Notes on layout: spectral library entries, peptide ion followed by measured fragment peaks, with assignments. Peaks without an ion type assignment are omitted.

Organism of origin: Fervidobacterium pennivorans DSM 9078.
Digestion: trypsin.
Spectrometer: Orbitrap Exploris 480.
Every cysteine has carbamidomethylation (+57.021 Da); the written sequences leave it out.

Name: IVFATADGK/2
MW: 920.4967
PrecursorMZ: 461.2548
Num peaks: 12
120.081 17 imm(F)
129.102 96 y1-H2O
130.086 64 y1-NH3
147.113 100 y1
185.165 52 a2
204.134 12 y2
213.159 14 b2
319.161 8 y3
390.198 5 y4
491.246 16 y5
562.284 10 y6
709.350 35 y7
How sure: 0.99

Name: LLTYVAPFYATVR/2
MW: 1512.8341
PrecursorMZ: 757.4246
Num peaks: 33
120.081 9 imm(F)
136.076 13 imm(Y)
175.119 8 y1
197.128 3 int(LT-H2O)
199.180 32 a2
215.139 5 int(LT)
217.135 3 int(PF-CO)
227.175 31 b2
235.144 5 int(YV-CO)
237.123 21 int(TY-CO)
245.128 4 int(PF)
263.138 5 int(YV)
265.118 23 int(TY)
310.212 18 b3-H2O
328.223 16 b3
334.177 3 int(YVA)
346.177 3 int(TYV-H2O)
360.194 5 int(LTY-H2O)
364.186 16 int(TYV)
378.201 3 int(LTY)
427.232 6 y7++
435.224 4 int(TYVA)
446.274 4 y4
473.277 6 b4-H2O
477.271 5 int(LTYV)
609.334 4 y5
836.431 4 y7-NH3
853.455 100 y7
907.471 4 y8-NH3
924.493 87 y8
1023.560 48 y9
1186.624 25 y10
1287.670 28 y11
How sure: 0.99

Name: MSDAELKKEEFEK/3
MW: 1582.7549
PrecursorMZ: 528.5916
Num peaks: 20
120.081 16 imm(F)
129.102 100 y1-H2O
130.086 23 y1-NH3
147.113 34 y1
191.085 18 a2
219.080 6 b2
258.144 20 y2-H2O
274.104 11 int(SDA)
276.154 7 y2
403.147 15 int(SDAE)
423.225 8 y3
525.795 7 y8++
625.837 19 y10++
681.302 12 y5
683.346 20 y11++
726.865 49 y12++
727.365 52 y12++ M+1
809.405 23 y6
937.497 19 y7
1050.582 12 y8
How sure: 0.99